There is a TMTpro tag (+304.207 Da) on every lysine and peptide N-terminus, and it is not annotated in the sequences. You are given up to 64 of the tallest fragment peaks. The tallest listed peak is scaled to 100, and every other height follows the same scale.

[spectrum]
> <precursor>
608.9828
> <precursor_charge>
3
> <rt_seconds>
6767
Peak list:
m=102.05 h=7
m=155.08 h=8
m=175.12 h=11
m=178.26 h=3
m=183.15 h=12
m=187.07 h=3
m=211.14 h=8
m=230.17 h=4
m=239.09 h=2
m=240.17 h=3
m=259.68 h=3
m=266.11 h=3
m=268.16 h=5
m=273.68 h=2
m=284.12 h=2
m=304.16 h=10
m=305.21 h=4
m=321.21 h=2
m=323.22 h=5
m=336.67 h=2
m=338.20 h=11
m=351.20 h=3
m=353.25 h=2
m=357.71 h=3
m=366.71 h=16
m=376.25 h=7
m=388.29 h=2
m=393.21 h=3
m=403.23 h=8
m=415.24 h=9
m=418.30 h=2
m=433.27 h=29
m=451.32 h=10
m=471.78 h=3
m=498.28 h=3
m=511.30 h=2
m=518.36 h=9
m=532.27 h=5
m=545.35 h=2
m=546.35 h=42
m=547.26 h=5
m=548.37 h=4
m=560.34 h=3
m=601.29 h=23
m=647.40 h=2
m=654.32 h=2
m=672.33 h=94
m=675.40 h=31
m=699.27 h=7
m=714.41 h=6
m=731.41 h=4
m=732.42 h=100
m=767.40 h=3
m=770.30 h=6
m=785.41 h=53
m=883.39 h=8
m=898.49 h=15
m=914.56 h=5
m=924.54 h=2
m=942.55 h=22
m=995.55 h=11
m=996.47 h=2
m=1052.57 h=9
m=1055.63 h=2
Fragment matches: 175.12 = y(1), 304.16 = y(2), 403.23 = y(3), 532.27 = y(4), 699.27 = y(5), 770.30 = y(6), 883.39 = y(7), 996.47 = y(8), 547.26 = y(9)(2+), 376.25 = b(1), 433.27 = b(2), 546.35 = b(3), 675.40 = b(4), 732.42 = b(5), 942.55 = b(7), 1055.63 = b(8), 601.29 = y(5)-H3PO4, 672.33 = y(6)-H3PO4, 336.67 = y(6)-H3PO4(2+), 785.41 = y(7)-H3PO4, 393.21 = y(7)-H3PO4(2+), 898.49 = y(8)-H3PO4, 995.55 = y(9)-H3PO4, 498.28 = y(9)-H3PO4(2+), 1052.57 = y(10)-H3PO4, 714.41 = b(5)-H2O, 924.54 = b(7)-H2O, 518.36 = a(3), 647.40 = a(4), 914.56 = a(7), 155.08 = int(GP), 183.15 = int(PL-CO), 187.07 = int(EG), 211.14 = int(PL), 266.11 = int(EGP-H2O), 268.16 = int(GPL), 284.12 = int(EGP), 102.05 = imm. E, 305.21 = tag ion
Sequence: AGIEGPLLAS[Phospho]EVER 99%
Monoisotopic mass: 1823.9355 Da
Mass error: -4.9 ppm
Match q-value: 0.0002
Precursor neutral mass: 1823.927 Da

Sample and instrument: Sample details: fraction: 5. Protease used: trypsin. Fragmentation type: HCD.